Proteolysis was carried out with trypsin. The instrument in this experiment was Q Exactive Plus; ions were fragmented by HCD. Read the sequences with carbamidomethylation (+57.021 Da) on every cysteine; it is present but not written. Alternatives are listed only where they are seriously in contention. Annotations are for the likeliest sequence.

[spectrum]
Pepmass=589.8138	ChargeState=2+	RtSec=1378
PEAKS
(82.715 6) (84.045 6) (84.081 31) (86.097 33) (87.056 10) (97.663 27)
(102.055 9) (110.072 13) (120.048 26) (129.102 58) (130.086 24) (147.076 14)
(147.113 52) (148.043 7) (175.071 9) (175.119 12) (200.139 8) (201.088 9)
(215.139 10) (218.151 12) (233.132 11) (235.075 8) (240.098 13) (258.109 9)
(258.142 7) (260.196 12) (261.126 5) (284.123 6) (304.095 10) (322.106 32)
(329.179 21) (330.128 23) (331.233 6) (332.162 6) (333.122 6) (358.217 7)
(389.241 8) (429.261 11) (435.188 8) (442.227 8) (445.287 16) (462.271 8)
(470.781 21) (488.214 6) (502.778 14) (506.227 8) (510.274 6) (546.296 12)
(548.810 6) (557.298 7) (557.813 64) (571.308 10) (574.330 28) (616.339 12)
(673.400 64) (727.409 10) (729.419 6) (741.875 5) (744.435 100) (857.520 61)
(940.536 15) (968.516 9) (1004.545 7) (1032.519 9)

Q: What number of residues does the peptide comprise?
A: Peptide length = 11 residues.

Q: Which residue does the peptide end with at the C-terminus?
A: The residue is lysine (K).

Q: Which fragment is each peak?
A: {"147.113": "y1 +K", "218.151": "y2 +A", "445.287": "y4 +RA", "574.330": "y5 +E", "673.400": "y6 +V", "744.435": "y7 +A", "857.520": "y8 +L", "429.261": "y8++", "1004.545": "y9 +M[Oxidation]", "502.778": "y9++", "546.296": "y10++ +S", "175.071": "b2 +SS", "322.106": "b3 +M[Oxidation]", "435.188": "b4 +L", "506.227": "b5 +A", "1032.519": "b10", "129.102": "y1-H2O", "130.086": "y1-NH3", "200.139": "y2-H2O", "557.298": "y5-NH3", "727.409": "y7-NH3", "470.781": "y9-CH4SO++", "258.109": "b3-CH4SO", "304.095": "b3-H2O", "442.227": "b5-CH4SO", "488.214": "b5-H2O", "968.516": "b10-CH4SO", "147.076": "a2", "557.813": "prec-CH4SO++", "233.132": "internal M[Oxidation]L-CO", "235.075": "internal SM[Oxidation]", "261.126": "internal M[Oxidation]L", "332.162": "internal M[Oxidation]LA", "84.045": "E-H2O immonium", "84.081": "K-NH3 immonium", "86.097": "L/I immonium", "102.055": "E immonium"}

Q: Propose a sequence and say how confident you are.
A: SSM[Oxidation]LAVERAAK (99%)

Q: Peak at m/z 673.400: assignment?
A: m/z 673.400 is identified as y6, representing the last 6 residues (VERAAK), charge 1+.

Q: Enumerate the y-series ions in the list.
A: y1, y2, y4, y5, y6, y7, y8, y9 and y10.

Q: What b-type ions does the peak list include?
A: b2, b3, b4, b5 and b10.